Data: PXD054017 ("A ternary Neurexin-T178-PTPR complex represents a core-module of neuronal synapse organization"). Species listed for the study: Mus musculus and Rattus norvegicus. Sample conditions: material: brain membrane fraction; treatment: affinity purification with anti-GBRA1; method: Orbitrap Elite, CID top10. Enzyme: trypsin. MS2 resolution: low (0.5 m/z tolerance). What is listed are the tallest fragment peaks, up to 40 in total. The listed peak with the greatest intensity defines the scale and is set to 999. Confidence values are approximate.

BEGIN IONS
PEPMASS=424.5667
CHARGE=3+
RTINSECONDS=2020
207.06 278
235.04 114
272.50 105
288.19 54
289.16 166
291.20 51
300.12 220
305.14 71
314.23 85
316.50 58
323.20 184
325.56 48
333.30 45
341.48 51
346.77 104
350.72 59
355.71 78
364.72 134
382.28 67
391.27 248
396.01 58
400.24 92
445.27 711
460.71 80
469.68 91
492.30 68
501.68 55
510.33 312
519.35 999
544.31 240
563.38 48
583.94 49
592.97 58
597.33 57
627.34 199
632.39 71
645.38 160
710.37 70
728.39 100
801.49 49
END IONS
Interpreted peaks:
a2	207.06
b2	235.04
y2	289.16
b6-H2O^2	305.14
b6^2 or y5-H2O^2	314.23
y5^2	323.20
y9^3	346.77
b7-H2O^2	355.71
b7^2	364.72
y3	445.27
y8^2	469.68
b9^2	492.30
y9-H2O^2 or b5-H2O	510.33
y9^2	519.35
y4	544.31
y10-H2O^2	583.94
y10^2	592.97
b6	627.34
y5	645.38
b7-H2O	710.37
b7	728.39
y7	801.49
Proposed sequence: SFVHGVTVK[Formyl]NR
Chance of being right: 90%
Modified residues: formylation on K9
Formula: C56H90N18O16
Monoisotopic mass: 1270.6782 Da
Mass error: +0.0 ppm
Bond coverage: 8 of 10
Neutral mass: 1270.678 Da
Order not fixed by the main ion series: G5-V6, N10-R11